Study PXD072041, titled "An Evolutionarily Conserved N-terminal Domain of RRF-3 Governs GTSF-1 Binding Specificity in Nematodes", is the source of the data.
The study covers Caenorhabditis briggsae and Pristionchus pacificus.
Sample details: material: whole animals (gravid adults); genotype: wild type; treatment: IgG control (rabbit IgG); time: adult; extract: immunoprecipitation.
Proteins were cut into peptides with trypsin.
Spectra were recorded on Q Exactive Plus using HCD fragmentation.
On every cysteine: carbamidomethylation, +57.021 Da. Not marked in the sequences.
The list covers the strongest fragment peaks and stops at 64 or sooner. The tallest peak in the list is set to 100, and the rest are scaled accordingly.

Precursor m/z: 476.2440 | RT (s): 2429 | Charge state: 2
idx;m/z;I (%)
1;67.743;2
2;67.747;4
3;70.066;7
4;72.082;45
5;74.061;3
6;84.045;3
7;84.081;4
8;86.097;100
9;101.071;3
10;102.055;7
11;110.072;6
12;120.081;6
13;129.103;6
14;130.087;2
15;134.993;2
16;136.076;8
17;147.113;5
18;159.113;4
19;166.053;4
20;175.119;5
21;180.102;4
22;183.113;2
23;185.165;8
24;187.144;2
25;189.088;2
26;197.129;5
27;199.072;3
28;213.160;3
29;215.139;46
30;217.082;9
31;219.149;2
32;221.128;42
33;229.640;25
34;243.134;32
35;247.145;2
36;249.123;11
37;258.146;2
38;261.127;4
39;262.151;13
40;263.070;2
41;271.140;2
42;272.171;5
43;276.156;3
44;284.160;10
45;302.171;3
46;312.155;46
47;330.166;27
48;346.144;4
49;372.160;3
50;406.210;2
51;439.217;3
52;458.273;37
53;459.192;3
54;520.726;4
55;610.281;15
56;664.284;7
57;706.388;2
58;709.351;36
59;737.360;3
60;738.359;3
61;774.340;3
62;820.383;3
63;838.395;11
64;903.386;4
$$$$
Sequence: LEVGNYEK (confidence 99%)
Monoisotopic mass: 950.4709 Da | Share of listed intensity explained: 49% | Bonds covered: 6 of 7 | Observed mass: 950.473 Da | Residues the ladder does not order: G4-N5
Peak identities: 147.113 y1; 276.156 y2; 439.217 y3; 610.281 y5; 709.351 y6; 838.395 y7; 243.134 b2; 129.103 y1-H2O; 130.087 y1-NH3; 258.146 y2-H2O; 820.383 y7-H2O; 215.139 a2; 271.140 internal VGN; 72.082 imm(V); 84.045 imm(E-H2O); 84.081 imm(K-NH3); 86.097 imm(L/I); 102.055 imm(E); 136.076 imm(Y)